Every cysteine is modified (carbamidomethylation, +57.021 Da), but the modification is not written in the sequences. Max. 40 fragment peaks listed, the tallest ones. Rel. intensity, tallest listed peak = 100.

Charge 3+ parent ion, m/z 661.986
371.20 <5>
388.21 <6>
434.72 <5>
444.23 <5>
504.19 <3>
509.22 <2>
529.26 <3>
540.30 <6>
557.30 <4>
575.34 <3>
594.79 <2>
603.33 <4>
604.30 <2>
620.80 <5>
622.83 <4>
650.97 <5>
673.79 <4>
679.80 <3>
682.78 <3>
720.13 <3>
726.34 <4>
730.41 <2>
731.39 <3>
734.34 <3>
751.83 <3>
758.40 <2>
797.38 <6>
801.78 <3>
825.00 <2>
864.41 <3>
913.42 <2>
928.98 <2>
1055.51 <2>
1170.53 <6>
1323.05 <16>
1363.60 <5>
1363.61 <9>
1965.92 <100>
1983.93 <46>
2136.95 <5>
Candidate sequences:
1) QELLHHQWDAADDIHR (90%)
Formula: C86H126N28O27
Matched intensity: 34%
Taxon: Mus musculus
Cleavage: one end was not made by the enzyme
Stretches of unproven order: Q1-H5, Q7-D9, A11-D12, D13-R16
Fragment annotation:
371.20 <5> = none
388.21 <6> = none
434.72 <5> = b7-H2O++
444.23 <5> = none
504.19 <3> = none
509.22 <2> = none
529.26 <3> = none
540.30 <6> = y4
557.30 <4> = none
575.34 <3> = none
594.79 <2> = none
603.33 <4> = b5-H2O
604.30 <2> = b5-NH3
620.80 <5> = b10-H2O++
622.83 <4> = none
650.97 <5> = none
673.79 <4> = y11-NH3++
679.80 <3> = none
682.78 <3> = none
720.13 <3> = none
726.34 <4> = y6
730.41 <2> = none
731.39 <3> = none
734.34 <3> = none
751.83 <3> = none
758.40 <2> = b6
797.38 <6> = y7
801.78 <3> = none
825.00 <2> = none
864.41 <3> = none
913.42 <2> = none
928.98 <2> = none
1055.51 <2> = b8-NH3
1170.53 <6> = b9-NH3
1323.05 <16> = none
1363.60 <5> = none
1363.61 <9> = y11
1965.92 <100> = none
1983.93 <46> = precursor
2136.95 <5> = none

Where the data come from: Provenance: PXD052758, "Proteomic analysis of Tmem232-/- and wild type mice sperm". Organism: Mus musculus. The sample: material: sperm from caudal epididymis; time: 8 weeks old; multiplexed genotypes: Tmem232 knockout and wild type. Peptides were produced with trypsin as the protease. Analysis was carried out on timsTOF Pro. Fragment peaks have been charge-reduced to 1+ wherever their charge could be determined.